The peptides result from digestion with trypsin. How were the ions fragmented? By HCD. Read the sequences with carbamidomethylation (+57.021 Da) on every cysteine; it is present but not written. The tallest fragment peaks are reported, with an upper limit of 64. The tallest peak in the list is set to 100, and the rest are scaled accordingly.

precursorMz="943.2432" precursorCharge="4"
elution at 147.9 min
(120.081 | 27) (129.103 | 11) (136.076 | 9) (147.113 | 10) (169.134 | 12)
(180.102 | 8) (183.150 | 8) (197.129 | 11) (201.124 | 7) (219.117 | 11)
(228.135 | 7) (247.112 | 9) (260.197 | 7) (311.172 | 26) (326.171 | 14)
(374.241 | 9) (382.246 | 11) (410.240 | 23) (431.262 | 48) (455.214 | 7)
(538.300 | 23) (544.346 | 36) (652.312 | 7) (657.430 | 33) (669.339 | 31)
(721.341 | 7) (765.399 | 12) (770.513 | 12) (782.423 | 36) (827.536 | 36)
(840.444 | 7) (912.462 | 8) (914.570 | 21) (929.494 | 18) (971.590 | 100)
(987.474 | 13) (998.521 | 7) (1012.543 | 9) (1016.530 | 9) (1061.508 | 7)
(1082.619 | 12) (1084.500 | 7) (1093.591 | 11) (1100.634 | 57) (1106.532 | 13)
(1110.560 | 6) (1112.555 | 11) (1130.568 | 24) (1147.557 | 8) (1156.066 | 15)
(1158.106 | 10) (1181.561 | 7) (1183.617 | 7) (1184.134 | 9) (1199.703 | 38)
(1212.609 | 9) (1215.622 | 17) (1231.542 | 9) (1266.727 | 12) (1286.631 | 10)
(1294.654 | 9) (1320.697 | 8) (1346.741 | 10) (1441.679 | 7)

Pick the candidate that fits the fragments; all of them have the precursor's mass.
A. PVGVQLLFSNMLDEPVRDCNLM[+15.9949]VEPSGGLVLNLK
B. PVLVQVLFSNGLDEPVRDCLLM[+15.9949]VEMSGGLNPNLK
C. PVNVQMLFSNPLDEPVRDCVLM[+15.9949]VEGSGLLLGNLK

Best fit: C

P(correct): 99%
Matched peaks: 120.081 is imm F; 129.103 is y1-H2O; 147.113 is y1; 169.134 is a2; 197.129 is b2; 219.117 is int M[+15.9949]V-CO; 228.135 is int VQ; 247.112 is int M[+15.9949]V; 260.197 is y2; 311.172 is b3; 326.171 is int PLD; 374.241 is y3; 382.246 is a4; 410.240 is b4; 431.262 is y4; 455.214 is int PLDE; 538.300 is b5; 544.346 is y5; 652.312 is b6-NH3; 657.430 is y6; 669.339 is b6; 765.399 is b7-NH3; 770.513 is y7; 782.423 is b7; 827.536 is y8; 912.462 is b8-NH3; 914.570 is y9; 929.494 is b8; 971.590 is y10; 998.521 is b9-H2O; 1016.530 is b9; 1082.619 is y11-H2O; 1093.591 is y20²⁺; 1100.634 is y11; 1106.532 is b19²⁺; 1112.555 is b10-H2O; 1130.568 is b10; 1147.557 is b20-NH3²⁺; 1156.066 is b20²⁺; 1158.106 is y21²⁺; 1199.703 is y12; 1212.609 is b21²⁺; 1215.622 is y22²⁺; 1320.697 is y24²⁺; 1346.741 is y13